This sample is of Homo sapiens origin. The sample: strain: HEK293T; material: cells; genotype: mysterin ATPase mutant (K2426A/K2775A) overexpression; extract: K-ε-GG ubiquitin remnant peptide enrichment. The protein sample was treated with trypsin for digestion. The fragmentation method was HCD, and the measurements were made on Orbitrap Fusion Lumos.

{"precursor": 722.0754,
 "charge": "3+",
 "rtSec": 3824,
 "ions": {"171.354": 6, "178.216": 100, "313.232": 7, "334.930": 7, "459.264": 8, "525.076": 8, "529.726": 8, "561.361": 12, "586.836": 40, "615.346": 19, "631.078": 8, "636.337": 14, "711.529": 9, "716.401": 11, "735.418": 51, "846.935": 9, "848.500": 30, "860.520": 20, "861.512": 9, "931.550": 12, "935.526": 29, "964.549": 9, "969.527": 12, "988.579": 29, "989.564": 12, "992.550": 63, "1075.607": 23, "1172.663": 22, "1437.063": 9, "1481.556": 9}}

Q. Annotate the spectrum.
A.
- y5, 561.361
- y7, 860.520
- y8, 931.550
- y9, 988.579
- y10, 1075.607
- y11, 1172.663
- y11^2+, 586.836
- y12^2+, 615.346
- y19^2+, 989.564
- b6, 636.337
- b7, 735.418
- b8, 848.500
- b9, 935.526
- b10, 992.550
- b9-18^2+, 459.264
- parent-17^3+, 716.401

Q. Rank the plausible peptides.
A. (+42.01)-SGPRPVVLSGPSGAGK(+114.04)STLLK, 99%